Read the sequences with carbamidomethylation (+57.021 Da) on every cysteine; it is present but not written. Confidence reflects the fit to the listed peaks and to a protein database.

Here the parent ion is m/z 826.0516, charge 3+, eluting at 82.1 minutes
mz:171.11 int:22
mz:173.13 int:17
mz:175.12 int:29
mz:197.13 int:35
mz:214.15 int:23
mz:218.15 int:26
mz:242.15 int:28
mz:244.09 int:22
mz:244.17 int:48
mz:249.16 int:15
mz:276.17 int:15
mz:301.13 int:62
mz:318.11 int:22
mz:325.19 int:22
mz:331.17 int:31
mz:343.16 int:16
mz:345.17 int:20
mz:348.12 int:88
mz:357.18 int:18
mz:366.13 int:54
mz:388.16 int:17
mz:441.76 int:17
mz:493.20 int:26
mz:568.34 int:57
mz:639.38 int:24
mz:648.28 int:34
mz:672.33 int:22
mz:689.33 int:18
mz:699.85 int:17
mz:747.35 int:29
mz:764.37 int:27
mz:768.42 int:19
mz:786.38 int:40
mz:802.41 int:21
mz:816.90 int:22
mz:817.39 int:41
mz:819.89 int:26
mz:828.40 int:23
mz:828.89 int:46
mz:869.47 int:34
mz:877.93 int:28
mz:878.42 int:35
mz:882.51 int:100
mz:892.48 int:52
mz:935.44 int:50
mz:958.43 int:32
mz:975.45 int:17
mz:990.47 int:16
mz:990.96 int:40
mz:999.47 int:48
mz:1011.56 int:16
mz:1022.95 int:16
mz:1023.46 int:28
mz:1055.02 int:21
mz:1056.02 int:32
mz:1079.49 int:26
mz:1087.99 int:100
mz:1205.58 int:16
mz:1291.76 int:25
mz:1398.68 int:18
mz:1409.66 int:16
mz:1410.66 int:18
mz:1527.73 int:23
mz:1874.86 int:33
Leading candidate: DSYLQDVQEEEEEPPRGSGIAK
Estimated probability: 90%
Lower-ranked matches: nothing close
Chemical formula: C104H162N28O42 | Bond coverage: 10 of 21 | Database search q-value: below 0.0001 | Organism: Sparus aurata | Observed mass: 2475.133 Da
Peaks accounted for:
mz:171.11 int:22 [?]
mz:173.13 int:17 [?]
mz:175.12 int:29 [?]
mz:197.13 int:35 [?]
mz:214.15 int:23 [?]
mz:218.15 int:26 [y2]
mz:242.15 int:28 [internal GIA]
mz:244.09 int:22 [?]
mz:244.17 int:48 [?]
mz:249.16 int:15 [?]
mz:276.17 int:15 [?]
mz:301.13 int:62 [?]
mz:318.11 int:22 [?]
mz:325.19 int:22 [?]
mz:331.17 int:31 [?]
mz:343.16 int:16 [internal QDV]
mz:345.17 int:20 [?]
mz:348.12 int:88 [b3-H2O]
mz:357.18 int:18 [internal LQD]
mz:366.13 int:54 [b3]
mz:388.16 int:17 [?]
mz:441.76 int:17 [y9 2+]
mz:493.20 int:26 [?]
mz:568.34 int:57 [?]
mz:639.38 int:24 [?]
mz:648.28 int:34 [?]
mz:672.33 int:22 [?]
mz:689.33 int:18 [?]
mz:699.85 int:17 [y13 2+]
mz:747.35 int:29 [?]
mz:764.37 int:27 [y14 2+]
mz:768.42 int:19 [?]
mz:786.38 int:40 [?]
mz:802.41 int:21 [?]
mz:816.90 int:22 [?]
mz:817.39 int:41 [?]
mz:819.89 int:26 [y15-NH3 2+]
mz:828.40 int:23 [y15 2+]
mz:828.89 int:46 [?]
mz:869.47 int:34 [?]
mz:877.93 int:28 [y16 2+]
mz:878.42 int:35 [y16 2+ iso1]
mz:882.51 int:100 [y9]
mz:892.48 int:52 [?]
mz:935.44 int:50 [y17 2+]
mz:958.43 int:32 [?]
mz:975.45 int:17 [?]
mz:990.47 int:16 [y18-H2O 2+]
mz:990.96 int:40 [y18-NH3 2+]
mz:999.47 int:48 [y18 2+]
mz:1011.56 int:16 [y10]
mz:1022.95 int:16 [?]
mz:1023.46 int:28 [?]
mz:1055.02 int:21 [?]
mz:1056.02 int:32 [y19 2+]
mz:1079.49 int:26 [?]
mz:1087.99 int:100 [?]
mz:1205.58 int:16 [?]
mz:1291.76 int:25 [?]
mz:1398.68 int:18 [y13]
mz:1409.66 int:16 [?]
mz:1410.66 int:18 [?]
mz:1527.73 int:23 [y14]
mz:1874.86 int:33 [?]

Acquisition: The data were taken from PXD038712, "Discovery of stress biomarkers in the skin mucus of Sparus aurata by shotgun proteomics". The sample analysed here came from Sparus aurata. Sample conditions: material: skin mucus; treatment: hypoxia. The protease here was trypsin. Analysis was carried out on Q Exactive.